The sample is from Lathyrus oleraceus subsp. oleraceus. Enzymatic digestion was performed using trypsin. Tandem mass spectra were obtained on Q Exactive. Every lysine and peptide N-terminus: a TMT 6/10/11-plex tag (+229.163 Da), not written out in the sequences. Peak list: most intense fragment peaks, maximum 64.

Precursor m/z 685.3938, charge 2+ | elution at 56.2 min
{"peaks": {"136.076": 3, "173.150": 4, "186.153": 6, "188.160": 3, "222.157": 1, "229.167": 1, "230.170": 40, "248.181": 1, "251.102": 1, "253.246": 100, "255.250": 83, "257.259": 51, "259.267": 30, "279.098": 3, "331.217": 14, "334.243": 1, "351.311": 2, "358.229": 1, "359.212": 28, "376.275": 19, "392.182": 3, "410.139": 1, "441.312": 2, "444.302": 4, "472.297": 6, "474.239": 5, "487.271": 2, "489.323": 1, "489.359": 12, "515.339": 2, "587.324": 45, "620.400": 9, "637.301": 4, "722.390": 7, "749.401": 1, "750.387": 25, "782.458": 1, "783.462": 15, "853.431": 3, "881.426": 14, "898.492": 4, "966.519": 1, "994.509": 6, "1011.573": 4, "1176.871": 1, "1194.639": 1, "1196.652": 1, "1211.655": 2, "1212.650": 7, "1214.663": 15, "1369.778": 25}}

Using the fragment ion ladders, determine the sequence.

The precursor sits at m/z 685.3938 with charge 2+, so the neutral mass is 1368.773 Da.

Take water plus a proton (19.018) as the start and read the y series from the C-terminus:
y1 376.275: +357.257 = K(+229.16)
y2 489.359: +113.084 = L/I
y3 620.400: +131.041 = M
y4 783.462: +163.062 = Y
y5 898.492: +115.030 = D
y6 1011.573: +113.081 = L/I
Last y ion to whole peptide (MH+): 358.21 = E with the terminal +229.16

b-ion ladder, read starting at the N-terminus, from a single proton (1.007):
b1 359.212: +358.205 = E with the terminal +229.16
b2 472.297: +113.085 = L/I
b3 587.324: +115.027 = D
b4 750.387: +163.063 = Y
b5 881.426: +131.039 = M
b6 994.509: +113.083 = L/I
Subtracting water and the last b ion from MH+: 357.26 = K(+229.16)

The peptide comes out as EIDYMLK, calculated mass 1368.773 Da. The mass differences alone cannot distinguish L from I.

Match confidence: secure
Peak labels:
376.275  y1 +K
489.359  y2 +L
620.400  y3 +M
783.462  y4 +Y
898.492  y5 +D
1011.573  y6 +I
359.212  b1 +E
472.297  b2 +I
587.324  b3 +D
750.387  b4 +Y
881.426  b5 +M
994.509  b6 +L
331.217  a1
444.302  a2
722.390  a4
853.431  a5
966.519  a6
1369.778  prec
392.182  int(IDY)
410.139  int(DYM)
136.076  Y immonium
230.170  intact tag